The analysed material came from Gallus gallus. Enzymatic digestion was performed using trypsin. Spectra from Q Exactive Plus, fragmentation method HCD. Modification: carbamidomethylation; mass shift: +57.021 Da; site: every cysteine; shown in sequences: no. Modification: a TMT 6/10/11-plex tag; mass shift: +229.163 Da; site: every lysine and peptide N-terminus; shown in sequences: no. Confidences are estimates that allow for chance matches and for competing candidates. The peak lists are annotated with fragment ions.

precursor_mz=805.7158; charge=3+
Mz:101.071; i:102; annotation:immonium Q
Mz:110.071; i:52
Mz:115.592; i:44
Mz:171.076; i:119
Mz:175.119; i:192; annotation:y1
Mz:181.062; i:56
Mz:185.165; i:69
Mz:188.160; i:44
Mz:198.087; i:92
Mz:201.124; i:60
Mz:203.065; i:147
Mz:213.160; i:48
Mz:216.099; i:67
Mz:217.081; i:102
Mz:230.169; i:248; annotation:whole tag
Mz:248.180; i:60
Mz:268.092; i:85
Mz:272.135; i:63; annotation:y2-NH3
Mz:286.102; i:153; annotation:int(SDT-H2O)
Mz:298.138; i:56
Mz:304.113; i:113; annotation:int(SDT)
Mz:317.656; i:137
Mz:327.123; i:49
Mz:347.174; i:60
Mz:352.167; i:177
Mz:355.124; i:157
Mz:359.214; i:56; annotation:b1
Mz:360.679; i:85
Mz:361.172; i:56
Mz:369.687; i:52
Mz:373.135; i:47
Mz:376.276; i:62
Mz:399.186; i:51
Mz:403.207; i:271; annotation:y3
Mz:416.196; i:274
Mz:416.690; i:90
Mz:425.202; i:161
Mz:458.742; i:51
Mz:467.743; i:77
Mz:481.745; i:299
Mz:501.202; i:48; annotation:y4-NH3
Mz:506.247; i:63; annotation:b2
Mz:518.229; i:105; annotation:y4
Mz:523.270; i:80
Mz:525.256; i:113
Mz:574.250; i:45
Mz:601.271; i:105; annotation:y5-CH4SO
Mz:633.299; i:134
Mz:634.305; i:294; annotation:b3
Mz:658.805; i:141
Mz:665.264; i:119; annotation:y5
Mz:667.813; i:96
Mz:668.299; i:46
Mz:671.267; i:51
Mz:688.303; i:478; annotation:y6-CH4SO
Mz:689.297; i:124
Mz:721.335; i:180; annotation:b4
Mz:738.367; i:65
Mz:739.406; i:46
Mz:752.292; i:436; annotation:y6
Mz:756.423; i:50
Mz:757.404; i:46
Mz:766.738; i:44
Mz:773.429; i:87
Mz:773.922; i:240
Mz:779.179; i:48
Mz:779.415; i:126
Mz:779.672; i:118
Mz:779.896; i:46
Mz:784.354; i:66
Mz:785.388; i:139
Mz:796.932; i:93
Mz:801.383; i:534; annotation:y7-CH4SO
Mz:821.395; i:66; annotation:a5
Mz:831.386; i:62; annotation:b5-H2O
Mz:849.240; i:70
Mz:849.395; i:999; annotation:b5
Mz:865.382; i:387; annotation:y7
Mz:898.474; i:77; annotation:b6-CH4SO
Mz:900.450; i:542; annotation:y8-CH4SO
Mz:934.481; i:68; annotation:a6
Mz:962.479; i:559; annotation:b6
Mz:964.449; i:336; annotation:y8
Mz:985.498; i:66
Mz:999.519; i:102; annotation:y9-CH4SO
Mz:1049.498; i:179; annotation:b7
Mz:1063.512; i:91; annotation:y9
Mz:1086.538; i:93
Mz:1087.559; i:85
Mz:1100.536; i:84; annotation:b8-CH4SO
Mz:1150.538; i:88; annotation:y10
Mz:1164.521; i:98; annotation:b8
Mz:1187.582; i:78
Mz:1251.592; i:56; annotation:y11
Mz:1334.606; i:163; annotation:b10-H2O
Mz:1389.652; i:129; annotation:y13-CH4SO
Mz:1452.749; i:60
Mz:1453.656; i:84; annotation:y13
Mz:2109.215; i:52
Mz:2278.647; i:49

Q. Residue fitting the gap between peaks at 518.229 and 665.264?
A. A difference of 147.035 is observed; it matches methionine (M) with oxidation, residue mass 147.035.

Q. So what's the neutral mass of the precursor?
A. 2414.126 Da, where the mass equals 3 times (m/z − 1.00728).

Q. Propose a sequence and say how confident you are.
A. {"EM[Oxidation]QSQISDTSVVLSM[Oxidation]DNNR": "99%"}

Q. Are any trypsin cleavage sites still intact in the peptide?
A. It has none.

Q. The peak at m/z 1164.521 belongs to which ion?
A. m/z 1164.521 is assigned as b8, that is, the first 8 residues (EMQSQISD), charge 1+.

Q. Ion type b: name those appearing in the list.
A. b1, b2, b3, b4, b5, b6, b7 and b8.

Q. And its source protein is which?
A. Keratin, type II cytoskeletal 8 (KRT8, A0A8V0ZQC1), residues 236 to 254.